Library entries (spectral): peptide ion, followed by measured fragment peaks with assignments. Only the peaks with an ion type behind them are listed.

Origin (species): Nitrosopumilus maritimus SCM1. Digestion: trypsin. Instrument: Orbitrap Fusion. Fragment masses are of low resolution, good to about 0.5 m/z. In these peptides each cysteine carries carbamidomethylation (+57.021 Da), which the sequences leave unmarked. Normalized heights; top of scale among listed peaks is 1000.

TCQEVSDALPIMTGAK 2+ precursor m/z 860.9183
(1103.6 1000) = y11
(717.4 893) = y7
(1202.7 388) = y12
(1104.6 353) = y11 isotope
(519.2 312) = b4
(262.1 286) = b2
(1016.6 236) = y10
(1331.7 213) = y13
(718.4 210) = y7 isotope
(976.4 183) = a9
(901.5 179) = y9
(830.5 161) = y8
(507.4 150) = y5
(258.1 132) = y3-NH3
(390.2 128) = b3
(721.4 128) = y14-H2O++
(376.3 127) = y4
(1459.8 121) = y14
(1332.7 110) = y13 isotope
(358.2 102) = y4-H2O
(1017.5 88) = y10 isotope
(618.3 82) = b5
(1442.8 77) = y14-NH3
(590.2 67) = a5
(372.2 65) = b3-H2O
(902.6 59) = y9 isotope
(1460.8 56) = y14 isotope
(1443.9 54) = y14-NH3 isotope
(147.1 53) = y1
(831.6 50) = y8 isotope
(275.2 49) = y3
(489.3 47) = y5-H2O
(873.4 46) = b8-H2O
(520.3 41) = b4 isotope
(491.2 39) = a4
(802.4 38) = b7-H2O
(201.1 38) = y2-NH3
(986.4 38) = b9-H2O
(1004.5 36) = b9
(891.4 36) = b8
(234.1 33) = a2
(391.2 33) = b3 isotope
Confidence: high, 99%

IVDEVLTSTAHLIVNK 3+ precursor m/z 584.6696
(185.1 1000) = a2
(528.3 473) = a5
(982.6 346) = y9
(1083.7 330) = y10
(213.2 317) = b2
(770.4 266) = b7 or y14++
(1084.7 263) = y10 isotope
(1196.7 229) = y11
(360.2 214) = y3
(457.3 204) = b4
(261.2 195) = y2
(147.1 188) = y1
(542.3 177) = y10++
(598.9 152) = y11++
(1197.8 151) = y11 isotope
(328.3 149) = b3
(895.6 149) = y8
(794.5 139) = y7 or b15-H2O++
(839.5 137) = b8-H2O
(473.4 130) = y4
(648.5 125) = y12++
(958.5 122) = b9
(983.6 120) = y9 isotope
(820.0 105) = y15++
(547.3 101) = y15+++
(723.5 93) = y6
(1279.8 87) = b12
(1280.8 82) = b12 isotope
(713.4 82) = y13++
(959.5 74) = b9 isotope
(556.3 69) = b5
(896.6 68) = y8 isotope
Confidence: high, 99%